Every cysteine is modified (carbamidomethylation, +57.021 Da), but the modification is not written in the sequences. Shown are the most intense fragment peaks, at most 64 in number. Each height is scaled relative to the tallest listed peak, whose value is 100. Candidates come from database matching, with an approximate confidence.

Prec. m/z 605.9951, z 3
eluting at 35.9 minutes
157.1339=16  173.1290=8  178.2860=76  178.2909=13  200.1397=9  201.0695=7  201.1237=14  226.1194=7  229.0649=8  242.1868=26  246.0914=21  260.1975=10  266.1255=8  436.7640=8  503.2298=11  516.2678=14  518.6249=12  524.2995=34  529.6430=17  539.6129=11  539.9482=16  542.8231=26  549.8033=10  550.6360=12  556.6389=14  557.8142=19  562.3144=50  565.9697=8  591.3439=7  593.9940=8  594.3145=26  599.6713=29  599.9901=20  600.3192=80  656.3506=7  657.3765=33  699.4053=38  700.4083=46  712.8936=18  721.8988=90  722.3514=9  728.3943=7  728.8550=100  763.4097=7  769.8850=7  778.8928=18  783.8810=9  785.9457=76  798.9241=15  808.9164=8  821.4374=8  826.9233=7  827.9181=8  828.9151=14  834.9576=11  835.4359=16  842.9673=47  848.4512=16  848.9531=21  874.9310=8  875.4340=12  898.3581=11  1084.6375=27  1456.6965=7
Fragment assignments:
b2-NH3 229.0649
y2-H2O 242.1868
b2 246.0914
y2 260.1975
b4 503.2298
y13+++ 524.2995
y9++ 542.8231
y14+++ 562.3144
p-H2O+++ 599.9901
p-NH3+++ 600.3192
y11++ 657.3765
y12-H2O++ 712.8936
y12++ 721.8988
b12++ 722.3514
b13-H2O++ 769.8850
b13++ 778.8928
y13++ 785.9457
b14-NH3++ 826.9233
b14++ 835.4359
y14++ 842.9673
y9 1084.6375
Proposed sequence: MNKETQPIDRETLLK 99%
Explained intensity: 47%; Source protein: Protein YciN (yciN, P0AB63); Residues: 1-15; Taxon: Escherichia coli; Order not fixed by the main ion series: T5-Q6, P7-T12

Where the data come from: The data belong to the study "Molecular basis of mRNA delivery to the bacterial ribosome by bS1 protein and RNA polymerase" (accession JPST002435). Organism of origin: Escherichia coli. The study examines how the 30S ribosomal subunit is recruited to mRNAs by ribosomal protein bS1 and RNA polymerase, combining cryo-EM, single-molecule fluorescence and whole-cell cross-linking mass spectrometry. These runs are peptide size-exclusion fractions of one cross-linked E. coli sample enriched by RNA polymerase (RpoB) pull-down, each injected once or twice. Enzymatic digestion was performed using trypsin. Setup: Orbitrap Fusion Lumos, HCD.